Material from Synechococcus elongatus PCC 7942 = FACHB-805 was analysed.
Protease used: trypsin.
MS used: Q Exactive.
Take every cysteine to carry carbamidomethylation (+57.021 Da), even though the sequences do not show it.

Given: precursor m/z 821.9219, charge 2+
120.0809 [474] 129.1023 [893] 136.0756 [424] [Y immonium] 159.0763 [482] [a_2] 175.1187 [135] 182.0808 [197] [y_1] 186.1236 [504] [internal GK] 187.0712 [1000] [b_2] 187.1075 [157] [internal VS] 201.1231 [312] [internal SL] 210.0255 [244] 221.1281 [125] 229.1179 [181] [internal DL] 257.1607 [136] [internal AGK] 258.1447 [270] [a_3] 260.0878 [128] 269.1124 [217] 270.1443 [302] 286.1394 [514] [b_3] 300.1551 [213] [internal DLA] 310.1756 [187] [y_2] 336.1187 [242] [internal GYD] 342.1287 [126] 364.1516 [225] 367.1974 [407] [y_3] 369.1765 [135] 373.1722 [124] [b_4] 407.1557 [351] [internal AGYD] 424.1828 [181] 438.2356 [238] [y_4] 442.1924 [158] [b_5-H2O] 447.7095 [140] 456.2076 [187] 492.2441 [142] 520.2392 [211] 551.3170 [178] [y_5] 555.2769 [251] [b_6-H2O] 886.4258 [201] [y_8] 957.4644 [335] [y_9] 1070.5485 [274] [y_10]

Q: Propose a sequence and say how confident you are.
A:
1. DAVSSLIAGYDLAGKY: 99%

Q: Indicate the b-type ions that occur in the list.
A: b2, b3 and b4.

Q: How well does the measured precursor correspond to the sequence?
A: We calculate m/z 821.9198, so the error is +2.6 ppm.